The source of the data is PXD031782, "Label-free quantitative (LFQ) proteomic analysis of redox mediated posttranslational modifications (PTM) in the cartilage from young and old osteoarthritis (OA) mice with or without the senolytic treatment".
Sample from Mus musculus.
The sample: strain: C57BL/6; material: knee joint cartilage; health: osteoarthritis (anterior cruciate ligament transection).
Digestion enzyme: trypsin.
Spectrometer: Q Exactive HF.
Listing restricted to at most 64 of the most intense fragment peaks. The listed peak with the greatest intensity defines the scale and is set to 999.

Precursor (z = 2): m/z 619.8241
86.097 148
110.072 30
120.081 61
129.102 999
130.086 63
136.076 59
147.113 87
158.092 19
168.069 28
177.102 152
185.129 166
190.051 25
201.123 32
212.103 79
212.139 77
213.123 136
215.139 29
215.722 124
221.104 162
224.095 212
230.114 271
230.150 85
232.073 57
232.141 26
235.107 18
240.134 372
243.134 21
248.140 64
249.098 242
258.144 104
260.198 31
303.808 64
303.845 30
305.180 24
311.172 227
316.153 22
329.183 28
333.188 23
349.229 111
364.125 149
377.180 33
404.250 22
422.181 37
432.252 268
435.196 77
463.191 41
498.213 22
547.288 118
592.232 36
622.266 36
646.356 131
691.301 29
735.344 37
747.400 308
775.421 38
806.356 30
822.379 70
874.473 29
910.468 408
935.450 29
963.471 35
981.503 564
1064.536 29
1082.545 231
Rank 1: (cam)-VTAYTVDVTGR
Probability: 85%
Close rivals: none close
PTMs: carbamidomethylation on the N-terminus; Molecular formula: C53H87N15O19; Calculated mass: 1237.6303 Da; Error: +2.7 ppm; Bond coverage: 10 of 10; Protein match: AHNAK nucleoprotein (Ahnak, E9Q616); Organism: Mus musculus; Observed mass: 1237.634 Da
Labelled peaks:
ion	m/z
a1	129.102
immonium Y	136.076
y1-NH3	158.092
internal-TV	201.123
a2	230.150
y2	232.141
internal-AY	235.107
b2-H2O	240.134
b2	258.144
b3-H2O	311.172
internal-TVD	316.153
b3	329.183
y3	333.188
y4	432.252
y5	547.288
y6	646.356
y7	747.400
y8	910.468
y9	981.503
b10	1064.536
y10	1082.545